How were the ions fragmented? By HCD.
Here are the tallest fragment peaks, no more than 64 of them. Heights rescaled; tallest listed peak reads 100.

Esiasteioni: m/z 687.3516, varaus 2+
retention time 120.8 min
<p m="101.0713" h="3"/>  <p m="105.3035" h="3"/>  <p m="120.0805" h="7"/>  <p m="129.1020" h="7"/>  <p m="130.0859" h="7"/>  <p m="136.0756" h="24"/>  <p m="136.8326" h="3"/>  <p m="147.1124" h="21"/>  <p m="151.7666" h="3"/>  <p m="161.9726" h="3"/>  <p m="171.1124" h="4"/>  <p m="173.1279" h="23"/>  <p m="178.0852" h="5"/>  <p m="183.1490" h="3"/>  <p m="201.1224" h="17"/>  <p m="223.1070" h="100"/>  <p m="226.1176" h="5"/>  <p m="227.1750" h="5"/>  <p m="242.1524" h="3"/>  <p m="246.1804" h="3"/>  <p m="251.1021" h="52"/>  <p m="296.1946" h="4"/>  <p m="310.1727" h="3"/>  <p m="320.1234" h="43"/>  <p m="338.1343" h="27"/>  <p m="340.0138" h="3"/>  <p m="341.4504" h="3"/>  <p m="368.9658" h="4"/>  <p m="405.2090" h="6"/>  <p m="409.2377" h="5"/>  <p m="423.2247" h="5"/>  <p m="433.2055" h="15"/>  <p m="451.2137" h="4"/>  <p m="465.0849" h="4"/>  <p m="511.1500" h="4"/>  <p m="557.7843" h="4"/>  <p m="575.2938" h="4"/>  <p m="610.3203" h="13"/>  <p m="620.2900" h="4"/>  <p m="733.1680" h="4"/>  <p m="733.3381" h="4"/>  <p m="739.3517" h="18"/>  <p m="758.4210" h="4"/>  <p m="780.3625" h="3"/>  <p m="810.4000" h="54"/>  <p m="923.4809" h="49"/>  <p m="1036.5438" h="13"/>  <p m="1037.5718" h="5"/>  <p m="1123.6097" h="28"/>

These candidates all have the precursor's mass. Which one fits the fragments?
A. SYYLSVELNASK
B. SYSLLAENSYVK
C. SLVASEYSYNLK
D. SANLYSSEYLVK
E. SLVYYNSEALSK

Option B. Ion types: b and y; matched: 3 for A, 11 for B, 2 for C, 2 for D and 2 for E.

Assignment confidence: 99%
Peak labels: y1+ = 147.11 | y2+ = 246.18 | y3+ = 409.24 | y5+ = 610.32 | y6+ = 739.35 | y7+ = 810.40 | y8+ = 923.48 | y10+ = 1123.61 | b2+ = 251.10 | b3+ = 338.13 | b4+ = 451.21 | y1-H2O+ = 129.10 | y1-NH3+ = 130.09 | b3-H2O+ = 320.12 | b4-H2O+ = 433.21 | a2+ = 223.11 | a4+ = 423.22 | internal-SL-CO = 173.13 | internal-SL = 201.12 | internal-LL = 227.18 | imm Y = 136.08